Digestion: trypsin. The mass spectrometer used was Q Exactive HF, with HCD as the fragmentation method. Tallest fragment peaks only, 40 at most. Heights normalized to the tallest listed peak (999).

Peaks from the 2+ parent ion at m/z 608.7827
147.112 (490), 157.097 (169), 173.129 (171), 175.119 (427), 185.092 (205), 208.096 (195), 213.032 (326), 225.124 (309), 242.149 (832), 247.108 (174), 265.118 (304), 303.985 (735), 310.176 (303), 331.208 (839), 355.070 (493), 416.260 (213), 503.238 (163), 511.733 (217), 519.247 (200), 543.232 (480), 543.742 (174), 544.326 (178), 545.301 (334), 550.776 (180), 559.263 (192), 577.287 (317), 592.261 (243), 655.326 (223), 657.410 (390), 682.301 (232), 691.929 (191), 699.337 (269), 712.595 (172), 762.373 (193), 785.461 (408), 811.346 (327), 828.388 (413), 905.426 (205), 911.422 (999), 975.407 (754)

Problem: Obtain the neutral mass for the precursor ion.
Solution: Take the m/z, subtract 1.00728, multiply what remains by 2, and you get 1215.551 Da.

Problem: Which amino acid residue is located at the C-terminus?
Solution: Lysine (K)

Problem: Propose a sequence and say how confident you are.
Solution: LQM(+15.99)ELM(+15.99)EYK [near certain]

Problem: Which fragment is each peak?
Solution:
147.11,y1
310.18,y2
699.34,y5
828.39,y6
975.41,y7
242.15,b2
811.35,y6-NH3
911.42,y7-CH4SO
543.23,y8-H2O²⁺
225.12,b2-NH3

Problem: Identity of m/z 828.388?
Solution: The ion at m/z 828.388 is y6, corresponding to the last 6 residues (ELMEYK), charge 1+.